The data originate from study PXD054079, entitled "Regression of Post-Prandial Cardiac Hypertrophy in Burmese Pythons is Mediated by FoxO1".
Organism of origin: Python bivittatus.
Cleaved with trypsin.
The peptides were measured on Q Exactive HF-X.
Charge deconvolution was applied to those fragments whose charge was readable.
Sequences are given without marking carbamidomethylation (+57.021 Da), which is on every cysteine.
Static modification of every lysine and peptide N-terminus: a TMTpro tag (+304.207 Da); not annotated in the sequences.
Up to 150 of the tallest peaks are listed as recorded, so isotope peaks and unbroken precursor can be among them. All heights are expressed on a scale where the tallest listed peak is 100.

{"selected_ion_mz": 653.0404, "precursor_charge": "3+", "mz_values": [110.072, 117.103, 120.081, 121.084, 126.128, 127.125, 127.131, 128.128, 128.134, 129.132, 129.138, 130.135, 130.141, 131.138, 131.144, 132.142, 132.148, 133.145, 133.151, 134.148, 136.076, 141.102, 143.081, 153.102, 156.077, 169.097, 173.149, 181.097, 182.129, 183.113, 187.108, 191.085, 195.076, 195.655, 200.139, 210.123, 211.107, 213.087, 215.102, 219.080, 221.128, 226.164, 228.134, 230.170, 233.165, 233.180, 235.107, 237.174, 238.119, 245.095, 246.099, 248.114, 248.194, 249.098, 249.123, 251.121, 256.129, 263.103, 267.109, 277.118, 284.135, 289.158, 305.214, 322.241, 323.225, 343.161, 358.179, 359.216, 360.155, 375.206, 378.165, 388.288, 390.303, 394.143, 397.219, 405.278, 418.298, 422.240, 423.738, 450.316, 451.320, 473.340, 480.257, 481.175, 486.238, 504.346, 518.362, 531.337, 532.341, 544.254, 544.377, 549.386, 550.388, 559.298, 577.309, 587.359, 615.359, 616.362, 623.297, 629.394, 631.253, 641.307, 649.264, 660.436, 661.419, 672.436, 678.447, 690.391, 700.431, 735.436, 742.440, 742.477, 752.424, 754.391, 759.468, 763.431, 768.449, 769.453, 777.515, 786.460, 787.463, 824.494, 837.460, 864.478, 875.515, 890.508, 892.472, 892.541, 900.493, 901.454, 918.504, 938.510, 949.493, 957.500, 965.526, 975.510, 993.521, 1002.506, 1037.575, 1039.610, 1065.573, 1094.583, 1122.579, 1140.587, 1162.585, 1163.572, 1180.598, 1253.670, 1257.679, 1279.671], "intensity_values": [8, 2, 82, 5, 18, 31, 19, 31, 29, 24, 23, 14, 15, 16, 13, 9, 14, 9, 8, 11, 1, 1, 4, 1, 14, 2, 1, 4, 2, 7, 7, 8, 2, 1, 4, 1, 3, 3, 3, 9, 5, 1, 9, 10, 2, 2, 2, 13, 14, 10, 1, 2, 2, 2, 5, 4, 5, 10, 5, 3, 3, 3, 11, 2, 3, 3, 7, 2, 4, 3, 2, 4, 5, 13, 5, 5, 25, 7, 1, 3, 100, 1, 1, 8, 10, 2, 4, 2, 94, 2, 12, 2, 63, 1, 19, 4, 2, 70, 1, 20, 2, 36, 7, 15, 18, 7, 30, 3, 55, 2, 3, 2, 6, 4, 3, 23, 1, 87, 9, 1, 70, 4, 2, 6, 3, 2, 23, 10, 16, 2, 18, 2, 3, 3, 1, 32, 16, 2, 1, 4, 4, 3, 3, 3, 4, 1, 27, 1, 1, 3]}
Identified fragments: 451.32 y1 | 226.16 y1^2 | 550.39 y2 | 678.45 y3 | 777.52 y4 | 892.54 y5 | 1039.61 y6 | 1257.68 y8 | 418.30 b1 | 532.34 b2 | 629.39 b3 | 700.43 b4 | 787.46 b5 | 918.50 b6 | 1065.57 b7 | 1180.60 b8 | 1279.67 b9 | 660.44 y3-H2O | 661.42 y3-NH3 | 875.52 y5-NH3 | 769.45 b5-H2O | 900.49 b6-H2O | 1162.59 b8-H2O | 1163.57 b8-NH3 | 390.30 a1 | 504.35 a2 | 672.44 a4 | 759.47 a5 | 890.51 a6 | 1037.58 a7 | 141.10 int PA-CO | 169.10 int PA | 187.11 int DV-CO | 191.09 int SM-CO | 200.14 int VQ-CO | 215.10 int DV | 219.08 int SM | 228.13 int VQ | 235.11 int FD-CO | 238.12 int PAS-H2O | 256.13 int PAS | 263.10 int FD | 343.16 int DVQ | 394.14 int MFD | 481.18 int SMFD | 649.26 int PASMFD | 120.08 F immonium | 305.21 cleaved tag | 126.13 reporter | 127.13 reporter | 127.13 reporter | 128.13 reporter | 128.13 reporter | 129.13 reporter | 129.14 reporter | 130.14 reporter | 130.14 reporter | 131.14 reporter | 131.14 reporter | 132.14 reporter | 132.15 reporter | 133.15 reporter | 133.15 reporter | 134.15 reporter | 121.08 F immonium+i
Top hit: INPASMFDVQVK
P(correct): 0.99
Close rivals: nothing close
Modified residues: only the fixed ones
Calculated monoisotopic mass: 1956.1000 Da
Bond coverage: 11 of 11
Source protein: Alpha-1,4 glucan phosphorylase (PYGL, A0A9F2R5Y2)